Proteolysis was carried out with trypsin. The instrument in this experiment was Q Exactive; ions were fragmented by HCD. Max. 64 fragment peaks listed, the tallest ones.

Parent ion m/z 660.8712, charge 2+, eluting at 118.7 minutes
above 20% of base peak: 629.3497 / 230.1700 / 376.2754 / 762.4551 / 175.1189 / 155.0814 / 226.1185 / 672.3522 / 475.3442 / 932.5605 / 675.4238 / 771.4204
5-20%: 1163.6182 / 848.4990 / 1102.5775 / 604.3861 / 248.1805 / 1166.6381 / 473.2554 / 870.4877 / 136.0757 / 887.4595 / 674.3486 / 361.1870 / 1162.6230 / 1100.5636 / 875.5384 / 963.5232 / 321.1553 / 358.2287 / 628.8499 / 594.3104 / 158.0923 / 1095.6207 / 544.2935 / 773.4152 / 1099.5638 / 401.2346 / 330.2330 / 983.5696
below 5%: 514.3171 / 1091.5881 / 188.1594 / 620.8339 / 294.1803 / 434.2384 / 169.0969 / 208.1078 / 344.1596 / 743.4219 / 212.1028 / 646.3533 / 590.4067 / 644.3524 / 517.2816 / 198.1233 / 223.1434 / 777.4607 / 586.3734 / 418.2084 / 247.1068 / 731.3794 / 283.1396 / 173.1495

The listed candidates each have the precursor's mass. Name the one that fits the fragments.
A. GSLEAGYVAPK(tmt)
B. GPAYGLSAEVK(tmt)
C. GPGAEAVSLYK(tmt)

Candidate B. The counts of b and y ions that match are 1 for A, 10 for B and 4 for C.

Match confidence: confident
Fragment ions:
- tag ion, 230.1700
- y(1), 376.2754
- y(5), 762.4551
- b(2), 155.0814
- b(3), 226.1185
- y(2), 475.3442
- y(7), 932.5605
- y(4), 675.4238
- y(3), 604.3861
- imm(Y), 136.0757
- y(6), 875.5384
- y(8), 1095.6207
- b(3)-H2O, 208.1078
- a(3), 198.1233
- y(3)-H2O, 586.3734